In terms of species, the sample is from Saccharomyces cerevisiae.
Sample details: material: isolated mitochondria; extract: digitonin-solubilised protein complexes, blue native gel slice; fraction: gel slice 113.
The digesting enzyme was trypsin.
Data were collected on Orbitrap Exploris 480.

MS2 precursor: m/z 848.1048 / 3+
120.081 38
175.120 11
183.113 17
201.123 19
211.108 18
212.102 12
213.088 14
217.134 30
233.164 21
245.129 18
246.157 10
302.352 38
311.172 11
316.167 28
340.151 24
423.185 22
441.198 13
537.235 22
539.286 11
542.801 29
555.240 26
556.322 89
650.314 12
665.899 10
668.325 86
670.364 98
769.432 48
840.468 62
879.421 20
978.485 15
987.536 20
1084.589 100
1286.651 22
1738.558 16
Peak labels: {"imm(F)": 120.081, "y1": 175.120, "a2": 183.113, "internal TV": 201.123, "b2": 211.108, "internal NP": 212.102, "internal DP": 213.088, "internal PF-CO": 217.134, "internal PF": 245.129, "y2": 246.157, "internal VNP": 311.172, "internal PFA": 316.167, "b3": 340.151, "b4-H2O": 423.185, "b4": 441.198, "b5-H2O": 537.235, "y10++": 542.801, "b5": 555.240, "y5": 556.322, "b6-H2O": 650.314, "b6": 668.325, "y6": 670.364, "y7": 769.432, "y8": 840.468, "b8-H2O": 879.421, "b9-H2O": 978.485, "y9": 987.536, "y10": 1084.589, "y12": 1286.651}
Leading candidate: (-17.03)-QVETNLQTVFISDPFAVNPVNAR, 99%
Formula: C114H176N30O36
Theoretical neutral mass: 2541.2864 Da
Precursor error: +2.4 ppm
Backbone bonds with an ion: 14 of 22
Protein: DNA-directed RNA polymerase, mitochondrial (RPO41, P13433)
Residues: 1129-1151
Precursor neutral mass: 2541.293 Da